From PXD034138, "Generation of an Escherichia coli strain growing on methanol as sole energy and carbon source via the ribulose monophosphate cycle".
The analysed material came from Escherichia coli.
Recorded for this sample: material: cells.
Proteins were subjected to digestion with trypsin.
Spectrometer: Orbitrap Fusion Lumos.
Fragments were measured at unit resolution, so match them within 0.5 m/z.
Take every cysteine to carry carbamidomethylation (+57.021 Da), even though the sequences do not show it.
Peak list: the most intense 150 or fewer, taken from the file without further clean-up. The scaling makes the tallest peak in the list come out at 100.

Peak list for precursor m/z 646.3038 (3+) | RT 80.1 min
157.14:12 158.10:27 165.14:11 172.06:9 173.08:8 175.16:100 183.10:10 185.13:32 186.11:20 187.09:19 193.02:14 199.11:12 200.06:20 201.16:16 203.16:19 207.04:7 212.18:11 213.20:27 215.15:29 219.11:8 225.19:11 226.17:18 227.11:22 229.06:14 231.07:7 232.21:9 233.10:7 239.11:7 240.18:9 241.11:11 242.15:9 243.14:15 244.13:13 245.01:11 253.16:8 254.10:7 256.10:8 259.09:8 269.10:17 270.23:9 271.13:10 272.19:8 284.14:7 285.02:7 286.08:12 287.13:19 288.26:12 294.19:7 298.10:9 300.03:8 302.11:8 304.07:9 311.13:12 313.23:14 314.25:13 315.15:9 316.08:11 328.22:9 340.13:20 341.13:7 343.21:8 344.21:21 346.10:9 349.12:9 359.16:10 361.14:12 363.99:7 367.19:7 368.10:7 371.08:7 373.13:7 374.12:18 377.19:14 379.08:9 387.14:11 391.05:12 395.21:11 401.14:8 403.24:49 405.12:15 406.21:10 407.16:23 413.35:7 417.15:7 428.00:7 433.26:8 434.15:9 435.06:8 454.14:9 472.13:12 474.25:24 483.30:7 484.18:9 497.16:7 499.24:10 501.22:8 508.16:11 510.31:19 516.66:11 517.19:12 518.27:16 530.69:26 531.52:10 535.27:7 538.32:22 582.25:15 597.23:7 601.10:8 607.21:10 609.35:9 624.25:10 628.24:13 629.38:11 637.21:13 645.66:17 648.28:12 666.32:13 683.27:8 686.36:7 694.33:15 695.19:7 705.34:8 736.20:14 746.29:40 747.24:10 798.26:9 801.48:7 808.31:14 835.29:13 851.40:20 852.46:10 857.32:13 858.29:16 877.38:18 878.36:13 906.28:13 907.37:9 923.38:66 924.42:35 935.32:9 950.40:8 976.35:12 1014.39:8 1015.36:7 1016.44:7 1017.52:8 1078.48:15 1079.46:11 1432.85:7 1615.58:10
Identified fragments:
175.16: y1 +R
304.07: y2 +E
403.24: y3 +V
518.27: y4 +D
746.29: y6 +VE
877.38: y7 +M
1014.39: y8 +H
538.32: b4
694.33: b6 +VG
923.38: b8 +ND
530.69: b9^2+ +H
157.14: y1-H2O
158.10: y1-NH3
287.13: y2-NH3
501.22: y4-NH3
226.17: b2-H2O
227.11: b2-NH3
373.13: b3-H2O
609.35: a5
666.32: a6
695.19: b6 isotope
747.24: y6 isotope
878.36: y7 isotope
924.42: b8 isotope
Top hit: RSFFVGNDHMVEDVER - 0.99
Modifications: none | Precursor error: -0.1 ppm | Matched intensity: 28% | Bond coverage: 9 of 15 | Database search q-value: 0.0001 | Protein: Fructose-1,6-bisphosphatase class 1 (fbp, Q8XCF0) | Location: 309-324 | Observed mass: 1935.890 Da